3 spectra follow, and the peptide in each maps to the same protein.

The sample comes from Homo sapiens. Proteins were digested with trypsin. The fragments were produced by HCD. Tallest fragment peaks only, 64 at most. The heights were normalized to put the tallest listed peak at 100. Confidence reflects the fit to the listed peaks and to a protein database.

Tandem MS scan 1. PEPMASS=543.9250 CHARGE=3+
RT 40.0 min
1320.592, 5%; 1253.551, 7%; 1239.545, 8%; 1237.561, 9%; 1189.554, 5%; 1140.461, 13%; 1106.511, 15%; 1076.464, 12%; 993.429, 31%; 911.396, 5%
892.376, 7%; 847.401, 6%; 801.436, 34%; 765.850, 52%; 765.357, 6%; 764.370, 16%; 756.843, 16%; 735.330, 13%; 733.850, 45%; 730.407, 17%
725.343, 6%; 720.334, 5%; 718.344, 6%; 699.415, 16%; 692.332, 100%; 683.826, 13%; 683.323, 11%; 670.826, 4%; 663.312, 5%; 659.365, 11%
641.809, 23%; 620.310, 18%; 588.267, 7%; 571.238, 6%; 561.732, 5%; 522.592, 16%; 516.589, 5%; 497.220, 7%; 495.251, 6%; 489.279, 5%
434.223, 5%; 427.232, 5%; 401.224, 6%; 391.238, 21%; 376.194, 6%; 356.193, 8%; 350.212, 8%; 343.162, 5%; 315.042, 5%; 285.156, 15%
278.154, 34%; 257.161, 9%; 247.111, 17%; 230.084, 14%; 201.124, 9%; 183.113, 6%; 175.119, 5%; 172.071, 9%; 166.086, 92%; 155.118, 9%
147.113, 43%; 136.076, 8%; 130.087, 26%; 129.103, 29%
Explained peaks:
| m/z | ion |
|---|---|
| 147.113 | y1+ |
| 278.154 | y2+ |
| 391.238 | y3+ |
| 620.310 | y5+ |
| 735.330 | y6+ |
| 641.809 | y10++ |
| 692.332 | y11++ |
| 765.850 | y12++ |
| 247.111 | b2+ |
| 129.103 | y1-H2O+ |
| 130.087 | y1-NH3+ |
| 683.323 | y11-H2O++ |
| 683.826 | y11-NH3++ |
| 733.850 | y12-CH4SO++ |
| 756.843 | y12-H2O++ |
| 183.113 | b2-CH4SO+ |
| 993.429 | b8-NH3+ |
| 497.220 | b8-NH3++ |
| 522.592 | prec-CH4SO+++ |
| 343.162 | LDN internal |
| 136.076 | imm(Y) |
Possible peptides:
- VM(+15.99)TYRDLDNDLMK, almost certain

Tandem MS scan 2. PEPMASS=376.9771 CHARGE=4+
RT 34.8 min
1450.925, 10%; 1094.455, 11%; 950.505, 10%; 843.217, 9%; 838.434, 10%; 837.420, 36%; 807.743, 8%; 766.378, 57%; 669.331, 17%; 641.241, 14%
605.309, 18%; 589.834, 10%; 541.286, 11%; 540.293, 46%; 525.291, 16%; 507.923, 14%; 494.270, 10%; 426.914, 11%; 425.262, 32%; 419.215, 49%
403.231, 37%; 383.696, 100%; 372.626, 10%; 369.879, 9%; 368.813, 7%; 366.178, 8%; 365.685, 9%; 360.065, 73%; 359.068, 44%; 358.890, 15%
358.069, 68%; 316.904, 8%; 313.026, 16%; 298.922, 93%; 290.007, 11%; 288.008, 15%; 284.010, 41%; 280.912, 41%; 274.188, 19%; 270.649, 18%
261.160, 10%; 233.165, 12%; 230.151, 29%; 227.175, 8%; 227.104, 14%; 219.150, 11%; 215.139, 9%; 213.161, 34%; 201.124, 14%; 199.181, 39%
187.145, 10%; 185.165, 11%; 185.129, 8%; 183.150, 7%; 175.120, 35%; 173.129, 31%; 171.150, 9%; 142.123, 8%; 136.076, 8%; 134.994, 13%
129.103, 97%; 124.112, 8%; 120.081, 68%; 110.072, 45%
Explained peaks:
| m/z | ion |
|---|---|
| 175.120 | y1+ |
| 274.188 | y2+ |
| 403.231 | y3+ |
| 540.293 | y4+ |
| 270.649 | y4++ |
| 669.331 | y5+ |
| 766.378 | y6+ |
| 383.696 | y6++ |
| 837.420 | y7+ |
| 419.215 | y7++ |
| 950.505 | y8+ |
| 525.291 | y9++ |
| 426.914 | y11+++ |
| 227.175 | b2+ |
| 199.181 | a2+ |
| 366.178 | HEV internal |
| 110.072 | imm(H) |
Possible peptides:
- LLTKVLAPEHEVR, almost certain

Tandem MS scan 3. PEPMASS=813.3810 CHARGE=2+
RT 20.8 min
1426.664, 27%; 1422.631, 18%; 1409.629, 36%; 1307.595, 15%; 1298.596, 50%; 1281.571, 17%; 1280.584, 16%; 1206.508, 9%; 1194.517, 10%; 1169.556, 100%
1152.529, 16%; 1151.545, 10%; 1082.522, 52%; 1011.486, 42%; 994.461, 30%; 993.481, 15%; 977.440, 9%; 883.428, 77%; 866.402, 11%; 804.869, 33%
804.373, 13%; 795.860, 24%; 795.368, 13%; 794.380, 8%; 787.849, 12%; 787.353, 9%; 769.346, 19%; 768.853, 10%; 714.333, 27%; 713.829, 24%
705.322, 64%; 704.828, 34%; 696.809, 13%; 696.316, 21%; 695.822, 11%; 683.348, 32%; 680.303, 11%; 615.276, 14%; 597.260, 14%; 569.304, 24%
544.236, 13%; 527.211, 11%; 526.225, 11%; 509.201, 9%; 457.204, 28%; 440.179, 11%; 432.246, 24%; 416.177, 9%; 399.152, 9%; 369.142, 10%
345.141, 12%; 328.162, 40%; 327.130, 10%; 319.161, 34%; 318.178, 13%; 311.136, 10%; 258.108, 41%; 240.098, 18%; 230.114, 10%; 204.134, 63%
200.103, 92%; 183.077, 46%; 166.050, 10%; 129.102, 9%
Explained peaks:
| m/z | ion |
|---|---|
| 204.134 | y2+ |
| 319.161 | y3+ |
| 432.246 | y4+ |
| 569.304 | y5+ |
| 683.348 | y6+ |
| 883.428 | y8+ |
| 1011.486 | y9+ |
| 1082.522 | y10+ |
| 1169.556 | y11+ |
| 1298.596 | y12+ |
| 1426.664 | y13+ |
| 713.829 | y13++ |
| 200.103 | b2+ |
| 328.162 | b3+ |
| 457.204 | b4+ |
| 544.236 | b5+ |
| 615.276 | b6+ |
| 1194.517 | b11+ |
| 1307.595 | b12+ |
| 1422.631 | b13+ |
| 129.102 | y1-H2O+ |
| 794.380 | y7-H2O+ |
| 795.368 | y7-NH3+ |
| 866.402 | y8-NH3+ |
| 993.481 | y9-H2O+ |
| 994.461 | y9-NH3+ |
| 1151.545 | y11-H2O+ |
| 1152.529 | y11-NH3+ |
| 1280.584 | y12-H2O+ |
| 1281.571 | y12-NH3+ |
| 1409.629 | y13-NH3+ |
| 704.828 | y13-H2O++ |
| 705.322 | y13-NH3++ |
| 768.853 | y14-H2O++ |
| 769.346 | y14-NH3++ |
| 183.077 | b2-NH3+ |
| 311.136 | b3-NH3+ |
| 440.179 | b4-NH3+ |
| 526.225 | b5-H2O+ |
| 527.211 | b5-NH3+ |
| 597.260 | b6-H2O+ |
| 804.373 | prec-H2O++ |
| 804.869 | prec-NH3++ |
| 230.114 | QE-CO internal |
| 240.098 | QE-H2O internal |
| 258.108 | QE internal |
| 327.130 | QES-H2O internal |
| 345.141 | QES internal |
| 416.177 | QESA internal |
| 714.333 | y13++ M+1 |
Possible peptides:
- AQQESAQAENHLN(+0.98)GK, almost certain

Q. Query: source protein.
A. Intraflagellar transport protein 43 homolog (IFT43, Q96FT9).

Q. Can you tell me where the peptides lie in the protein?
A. AQQESAQAENHLNGK (26-40), VMTYRDLDNDLMK (129-141), LLTKVLAPEHEVR (156-168).

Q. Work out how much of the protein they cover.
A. 41 of 208 residues covered (20%).